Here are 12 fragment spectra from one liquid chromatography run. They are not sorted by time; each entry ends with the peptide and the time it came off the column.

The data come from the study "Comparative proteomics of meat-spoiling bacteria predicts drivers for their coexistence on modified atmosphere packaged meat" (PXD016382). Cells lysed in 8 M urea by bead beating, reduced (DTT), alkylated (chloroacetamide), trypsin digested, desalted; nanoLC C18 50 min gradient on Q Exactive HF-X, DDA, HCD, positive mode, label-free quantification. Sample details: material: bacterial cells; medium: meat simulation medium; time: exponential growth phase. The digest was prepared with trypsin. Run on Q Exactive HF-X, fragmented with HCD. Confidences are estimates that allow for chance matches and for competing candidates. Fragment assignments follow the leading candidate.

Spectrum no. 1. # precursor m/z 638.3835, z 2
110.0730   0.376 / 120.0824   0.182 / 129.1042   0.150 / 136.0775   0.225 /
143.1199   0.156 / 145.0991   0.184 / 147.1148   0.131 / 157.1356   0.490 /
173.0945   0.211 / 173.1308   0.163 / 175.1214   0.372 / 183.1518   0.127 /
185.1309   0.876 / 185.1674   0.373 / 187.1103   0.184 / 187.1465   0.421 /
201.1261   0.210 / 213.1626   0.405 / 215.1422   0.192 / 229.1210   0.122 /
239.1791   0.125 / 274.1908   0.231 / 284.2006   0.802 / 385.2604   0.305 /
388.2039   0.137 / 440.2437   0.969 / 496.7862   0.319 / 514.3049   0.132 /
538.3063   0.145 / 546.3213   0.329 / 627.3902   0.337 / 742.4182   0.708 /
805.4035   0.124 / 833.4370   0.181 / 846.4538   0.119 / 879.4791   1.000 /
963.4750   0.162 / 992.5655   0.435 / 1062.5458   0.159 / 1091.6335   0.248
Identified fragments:
- Imm-H, 110.0730
- a2, 157.1356
- y1, 175.1214
- b2, 185.1309
- int(IV-CO), 185.1674
- int(DI-CO), 201.1261
- int(IV), 213.1626
- int(DI), 229.1210
- b3, 284.2006
- y3, 385.2604
- y7²⁺, 440.2437
- y8²⁺, 496.7862
- y4, 514.3049
- y9²⁺, 546.3213
- y5, 627.3902
- y6, 742.4182
- y7, 879.4791
- y8, 992.5655
- y9, 1091.6335
Sequence: AIVIHDIEPLR [99%]
Recorded at 46.2 min

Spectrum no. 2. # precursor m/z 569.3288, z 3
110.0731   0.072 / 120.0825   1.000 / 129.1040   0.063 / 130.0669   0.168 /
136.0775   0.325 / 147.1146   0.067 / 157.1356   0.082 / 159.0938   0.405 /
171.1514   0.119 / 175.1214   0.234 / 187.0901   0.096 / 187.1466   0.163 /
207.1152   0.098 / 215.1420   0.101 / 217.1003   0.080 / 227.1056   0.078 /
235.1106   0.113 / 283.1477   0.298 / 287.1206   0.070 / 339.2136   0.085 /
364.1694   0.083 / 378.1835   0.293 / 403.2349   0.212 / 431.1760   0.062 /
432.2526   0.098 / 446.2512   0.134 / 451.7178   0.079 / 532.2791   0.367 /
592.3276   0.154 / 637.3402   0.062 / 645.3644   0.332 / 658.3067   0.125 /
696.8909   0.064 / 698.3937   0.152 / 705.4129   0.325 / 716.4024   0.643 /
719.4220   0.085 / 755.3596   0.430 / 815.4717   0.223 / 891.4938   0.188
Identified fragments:
- Imm-H, 110.0731
- Imm-W, 159.0938
- a2, 171.1514
- y1, 175.1214
- y3, 403.2349
- b7²⁺, 446.2512
- y4, 532.2791
- b5, 592.3276
- y5, 645.3644
- y6-H2O, 698.3937
- b6, 705.4129
- y6, 716.4024
- y7, 815.4717
- b7, 891.4938
Sequence: VVQHQIWVALELDR [90%]
Recorded at 53.7 min

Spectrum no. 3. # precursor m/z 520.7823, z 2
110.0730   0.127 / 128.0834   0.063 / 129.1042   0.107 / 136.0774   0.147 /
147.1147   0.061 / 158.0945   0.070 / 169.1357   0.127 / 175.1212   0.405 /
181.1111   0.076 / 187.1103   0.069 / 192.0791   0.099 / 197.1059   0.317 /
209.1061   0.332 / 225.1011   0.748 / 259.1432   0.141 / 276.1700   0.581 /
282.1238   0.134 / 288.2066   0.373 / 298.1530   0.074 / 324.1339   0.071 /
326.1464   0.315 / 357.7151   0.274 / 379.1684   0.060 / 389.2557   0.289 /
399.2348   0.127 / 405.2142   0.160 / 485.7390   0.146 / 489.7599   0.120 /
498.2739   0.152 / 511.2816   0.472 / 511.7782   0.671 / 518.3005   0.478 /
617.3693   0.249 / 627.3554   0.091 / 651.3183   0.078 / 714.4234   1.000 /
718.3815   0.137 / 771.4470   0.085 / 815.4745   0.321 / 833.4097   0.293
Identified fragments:
- y1-NH3, 158.0945
- y1, 175.1212
- y2-NH3, 259.1432
- y2, 276.1700
- y6²⁺, 357.7151
- y3, 389.2557
- y7-H2O²⁺, 399.2348
- prec-H2O²⁺, 511.7782
- y4, 518.3005
- y5, 617.3693
- y6, 714.4234
- y7, 815.4745
Sequence: [Gln->pyro-Glu]-QNTPVEITR [90%]
Recorded at 32.9 min

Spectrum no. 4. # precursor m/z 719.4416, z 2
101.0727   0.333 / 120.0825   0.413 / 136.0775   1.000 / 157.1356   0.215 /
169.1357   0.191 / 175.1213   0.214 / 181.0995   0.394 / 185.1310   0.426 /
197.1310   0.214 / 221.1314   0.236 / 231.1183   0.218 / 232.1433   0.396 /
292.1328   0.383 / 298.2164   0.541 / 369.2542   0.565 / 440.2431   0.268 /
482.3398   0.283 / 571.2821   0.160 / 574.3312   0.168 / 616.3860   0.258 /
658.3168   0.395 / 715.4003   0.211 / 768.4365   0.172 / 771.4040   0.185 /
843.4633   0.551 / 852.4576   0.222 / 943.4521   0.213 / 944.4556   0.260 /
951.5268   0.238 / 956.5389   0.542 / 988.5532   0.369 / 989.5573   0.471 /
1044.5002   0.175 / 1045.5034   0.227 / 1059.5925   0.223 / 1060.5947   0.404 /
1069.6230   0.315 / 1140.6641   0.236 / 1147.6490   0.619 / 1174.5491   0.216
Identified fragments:
- Imm-Q, 101.0727
- a2, 157.1356
- y1, 175.1213
- b2, 185.1310
- y2, 232.1433
- b3, 298.2164
- b4, 369.2542
- b5, 482.3398
- y6, 715.4003
- y8, 956.5389
- y9, 1069.6230
- y10, 1140.6641
Sequence: ALLALIQQQQVGR [99%]
Recorded at 53.1 min

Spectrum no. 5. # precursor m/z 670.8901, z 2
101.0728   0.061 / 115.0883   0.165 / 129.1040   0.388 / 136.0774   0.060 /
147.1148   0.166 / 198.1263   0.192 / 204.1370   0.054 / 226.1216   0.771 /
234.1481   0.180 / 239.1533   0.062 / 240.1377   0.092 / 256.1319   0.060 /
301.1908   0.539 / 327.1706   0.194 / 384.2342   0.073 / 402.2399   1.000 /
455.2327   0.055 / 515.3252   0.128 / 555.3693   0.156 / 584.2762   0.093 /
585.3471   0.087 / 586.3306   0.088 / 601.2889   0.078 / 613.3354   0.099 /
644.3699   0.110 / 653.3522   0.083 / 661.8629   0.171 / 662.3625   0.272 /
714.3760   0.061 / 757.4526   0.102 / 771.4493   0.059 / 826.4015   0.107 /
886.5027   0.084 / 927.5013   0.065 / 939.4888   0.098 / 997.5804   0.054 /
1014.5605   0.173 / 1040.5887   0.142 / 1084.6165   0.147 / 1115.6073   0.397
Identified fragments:
- Imm-Q, 101.0728
- y1-H2O, 129.1040
- y1, 147.1148
- y2, 204.1370
- b2-H2O, 239.1533
- b2-NH3, 240.1377
- y3, 301.1908
- b3-NH3, 327.1706
- y6, 585.3471
- b9, 927.5013
- y10, 997.5804
- b10, 1040.5887
- y11, 1084.6165
Sequence: KQSGLEIGNLPGK [99%]
Recorded at 39.7 min

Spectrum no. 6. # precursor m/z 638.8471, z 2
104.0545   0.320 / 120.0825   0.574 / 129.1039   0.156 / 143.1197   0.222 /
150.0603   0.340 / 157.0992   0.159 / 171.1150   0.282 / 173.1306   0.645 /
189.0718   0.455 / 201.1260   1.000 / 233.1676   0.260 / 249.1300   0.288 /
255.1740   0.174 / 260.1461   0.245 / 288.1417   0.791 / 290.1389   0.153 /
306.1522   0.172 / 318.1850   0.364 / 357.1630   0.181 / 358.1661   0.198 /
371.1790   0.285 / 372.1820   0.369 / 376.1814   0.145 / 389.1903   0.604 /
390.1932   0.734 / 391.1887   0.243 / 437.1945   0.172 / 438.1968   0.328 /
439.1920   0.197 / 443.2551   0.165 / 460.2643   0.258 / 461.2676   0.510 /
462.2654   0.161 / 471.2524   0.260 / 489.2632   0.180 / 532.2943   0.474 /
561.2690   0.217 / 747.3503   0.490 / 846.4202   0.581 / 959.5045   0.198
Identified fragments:
- Imm-F, 120.0825
- y1-H2O, 129.1039
- a2, 143.1197
- b2, 171.1150
- b3, 318.1850
- y8-H2O²⁺, 471.2524
- y5, 561.2690
- y6, 747.3503
- y7, 846.4202
- y8, 959.5045
Sequence: VAFIVWNANDK [99%]
Recorded at 53.0 min

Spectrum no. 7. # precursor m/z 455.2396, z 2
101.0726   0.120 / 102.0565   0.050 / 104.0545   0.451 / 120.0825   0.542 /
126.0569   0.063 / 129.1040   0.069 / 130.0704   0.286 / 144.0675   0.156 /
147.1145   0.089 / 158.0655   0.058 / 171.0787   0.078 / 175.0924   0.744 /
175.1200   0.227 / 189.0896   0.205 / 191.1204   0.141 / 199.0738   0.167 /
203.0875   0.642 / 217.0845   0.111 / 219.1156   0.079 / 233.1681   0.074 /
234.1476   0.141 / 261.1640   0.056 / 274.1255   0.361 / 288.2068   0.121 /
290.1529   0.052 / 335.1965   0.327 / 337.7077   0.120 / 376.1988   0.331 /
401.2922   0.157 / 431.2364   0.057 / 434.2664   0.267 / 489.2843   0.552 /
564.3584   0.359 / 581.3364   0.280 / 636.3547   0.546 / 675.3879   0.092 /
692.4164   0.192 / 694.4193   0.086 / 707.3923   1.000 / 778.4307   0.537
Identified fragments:
- Imm-M, 104.0545
- Imm-F, 120.0825
- a2, 175.0924
- y1, 175.1200
- int(AF-CO), 191.1204
- b2, 203.0875
- int(AF), 219.1156
- int(FL-CO), 233.1681
- int(FL), 261.1640
- b3, 274.1255
- int(AAF), 290.1529
- y3, 376.1988
- y4, 489.2843
- y5, 636.3547
- y6, 707.3923
- y7, 778.4307
Sequence: MAAFLSNR [99%]
Likely interfering peptide: ESLFVTSK [z=2] - y1 147.1145, b2 217.0845, y2 234.1476, y3 335.1965, y4 434.2664, y5 581.3364, y6 694.4193
Recorded at 41.0 min

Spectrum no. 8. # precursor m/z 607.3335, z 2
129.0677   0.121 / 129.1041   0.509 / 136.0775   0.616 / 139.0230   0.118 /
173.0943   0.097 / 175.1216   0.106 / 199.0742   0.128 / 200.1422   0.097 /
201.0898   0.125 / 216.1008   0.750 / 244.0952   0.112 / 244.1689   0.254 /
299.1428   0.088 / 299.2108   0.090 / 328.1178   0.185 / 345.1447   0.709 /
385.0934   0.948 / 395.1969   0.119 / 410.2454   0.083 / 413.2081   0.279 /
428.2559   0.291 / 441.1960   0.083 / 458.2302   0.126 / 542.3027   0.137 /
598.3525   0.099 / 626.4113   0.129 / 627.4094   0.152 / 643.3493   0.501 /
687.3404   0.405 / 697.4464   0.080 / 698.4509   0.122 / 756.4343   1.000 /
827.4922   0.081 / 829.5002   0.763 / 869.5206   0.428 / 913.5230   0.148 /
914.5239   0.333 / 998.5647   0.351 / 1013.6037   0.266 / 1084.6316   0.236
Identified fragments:
- y1-H2O, 129.1041
- b2-NH3, 199.0742
- b2, 216.1008
- int(NE), 244.0952
- y2, 244.1689
- b3-NH3, 328.1178
- b3, 345.1447
- y4-H2O, 410.2454
- y4, 428.2559
- b4, 458.2302
- y5, 542.3027
- y6, 643.3493
- y7, 756.4343
- y8, 869.5206
- y9, 998.5647
Sequence: TNEIITNPSPK [99%]
Likely interfering peptide: KAVSEAPILQR [z=2] - y1 175.1216, b2 200.1422, b3 299.2108, y5 626.4113, y6 697.4464, y8 913.5230
Recorded at 33.6 min

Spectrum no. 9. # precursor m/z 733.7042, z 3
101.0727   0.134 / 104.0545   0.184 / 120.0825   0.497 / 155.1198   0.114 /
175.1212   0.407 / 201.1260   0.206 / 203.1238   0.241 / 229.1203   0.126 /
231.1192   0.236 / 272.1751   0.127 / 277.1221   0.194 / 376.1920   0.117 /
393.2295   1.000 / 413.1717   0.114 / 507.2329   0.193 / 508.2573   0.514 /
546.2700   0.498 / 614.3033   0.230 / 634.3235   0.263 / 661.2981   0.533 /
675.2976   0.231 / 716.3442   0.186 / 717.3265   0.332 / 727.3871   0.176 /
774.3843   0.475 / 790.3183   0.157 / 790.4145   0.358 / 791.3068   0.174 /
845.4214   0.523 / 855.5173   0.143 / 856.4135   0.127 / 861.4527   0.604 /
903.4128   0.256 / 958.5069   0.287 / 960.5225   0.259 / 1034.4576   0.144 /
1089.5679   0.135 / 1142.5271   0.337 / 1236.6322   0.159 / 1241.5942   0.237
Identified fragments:
- Imm-F, 120.0825
- y1, 175.1212
- y5, 546.2700
- b5, 614.3033
- y6, 661.2981
- b6, 727.3871
- y7, 774.3843
- y8, 845.4214
- y9, 958.5069
- b10, 1142.5271
- b11, 1241.5942
Sequence: DHTFILENGDVLALDGENAR [99%]
Likely interfering peptide: VMFEVAGVSEATAR [z=2] - b2 231.1192, b4 507.2329, y6 634.3235, y8 790.4145, y9 861.4527, y10 960.5225, y11 1089.5679, y12 1236.6322
Recorded at 54.7 min

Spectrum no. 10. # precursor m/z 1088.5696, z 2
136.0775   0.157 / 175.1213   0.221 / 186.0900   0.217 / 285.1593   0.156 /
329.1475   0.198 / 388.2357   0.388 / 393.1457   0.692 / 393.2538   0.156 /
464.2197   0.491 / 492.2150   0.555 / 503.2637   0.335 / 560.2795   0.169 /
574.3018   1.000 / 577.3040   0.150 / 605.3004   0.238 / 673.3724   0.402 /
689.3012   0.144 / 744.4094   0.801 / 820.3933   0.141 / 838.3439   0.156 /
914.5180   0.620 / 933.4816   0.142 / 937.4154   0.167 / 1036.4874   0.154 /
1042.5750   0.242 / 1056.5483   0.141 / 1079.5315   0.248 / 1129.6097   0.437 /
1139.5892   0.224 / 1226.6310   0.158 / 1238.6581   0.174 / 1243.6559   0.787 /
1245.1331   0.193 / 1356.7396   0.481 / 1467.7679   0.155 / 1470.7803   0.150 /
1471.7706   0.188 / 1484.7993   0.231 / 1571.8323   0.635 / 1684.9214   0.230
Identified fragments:
- Imm-Y, 136.0775
- y1, 175.1213
- int(QG), 186.0900
- int(DNV), 329.1475
- y3, 388.2357
- b3, 393.1457
- a4, 464.2197
- b4, 492.2150
- y4, 503.2637
- y5, 574.3018
- a5, 577.3040
- b5, 605.3004
- y6, 673.3724
- y7, 744.4094
- b7, 820.3933
- y9, 914.5180
- b8, 933.4816
- y10, 1042.5750
- y11, 1129.6097
- y12-NH3, 1226.6310
- y12, 1243.6559
- y13, 1356.7396
- y14-NH3, 1467.7679
- y14, 1484.7993
- y15, 1571.8323
- y16, 1684.9214
Sequence: YDNVLSQLNSQGIAVADNVR [99%]
Recorded at 55.5 min

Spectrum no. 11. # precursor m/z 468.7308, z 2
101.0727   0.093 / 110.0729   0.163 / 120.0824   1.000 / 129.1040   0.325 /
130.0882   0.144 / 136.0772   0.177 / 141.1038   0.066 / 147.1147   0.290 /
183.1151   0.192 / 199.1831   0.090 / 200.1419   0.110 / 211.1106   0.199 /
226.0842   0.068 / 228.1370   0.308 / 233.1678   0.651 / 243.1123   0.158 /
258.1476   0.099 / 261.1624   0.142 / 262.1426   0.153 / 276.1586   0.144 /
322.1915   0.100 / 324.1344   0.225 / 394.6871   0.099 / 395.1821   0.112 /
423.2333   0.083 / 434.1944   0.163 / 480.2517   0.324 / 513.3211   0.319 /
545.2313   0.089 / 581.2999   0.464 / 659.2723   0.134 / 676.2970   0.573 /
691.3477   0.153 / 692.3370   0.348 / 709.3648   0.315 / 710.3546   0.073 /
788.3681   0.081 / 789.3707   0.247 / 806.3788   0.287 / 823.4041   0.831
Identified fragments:
- Imm-Q, 101.0727
- Imm-F, 120.0824
- y1-H2O, 129.1040
- y1-NH3, 130.0882
- y1, 147.1147
- a2, 233.1678
- b2, 261.1624
- y2, 262.1426
- y4, 434.1944
- y5-NH3, 545.2313
- y6-NH3, 659.2723
- y6, 676.2970
Sequence: FLNQGDDK [99%]
Recorded at 28.8 min

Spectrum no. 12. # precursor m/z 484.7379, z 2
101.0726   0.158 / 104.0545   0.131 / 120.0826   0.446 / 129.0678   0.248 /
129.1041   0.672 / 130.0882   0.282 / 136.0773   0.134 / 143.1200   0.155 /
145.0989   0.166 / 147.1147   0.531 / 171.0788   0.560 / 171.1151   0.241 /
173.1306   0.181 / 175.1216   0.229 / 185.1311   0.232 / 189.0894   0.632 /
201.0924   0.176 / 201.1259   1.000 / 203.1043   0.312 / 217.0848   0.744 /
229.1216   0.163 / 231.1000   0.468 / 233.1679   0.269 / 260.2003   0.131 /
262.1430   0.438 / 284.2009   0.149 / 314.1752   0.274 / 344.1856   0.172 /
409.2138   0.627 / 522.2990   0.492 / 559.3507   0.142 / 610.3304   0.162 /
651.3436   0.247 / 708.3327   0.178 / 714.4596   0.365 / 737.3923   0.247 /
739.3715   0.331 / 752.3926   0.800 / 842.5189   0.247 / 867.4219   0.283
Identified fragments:
- Imm-F, 120.0826
- y1-H2O, 129.1041
- y1-NH3, 130.0882
- y1, 147.1147
- a2, 189.0894
- int(TE-CO), 203.1043
- b2, 217.0848
- int(TE), 231.1000
- y2, 262.1430
- int(TEI), 344.1856
- y3, 409.2138
- y4, 522.2990
- y5, 651.3436
- y6, 752.3926
- y7, 867.4219
Sequence: TDTEIFDK [99%]
Recorded at 37.6 min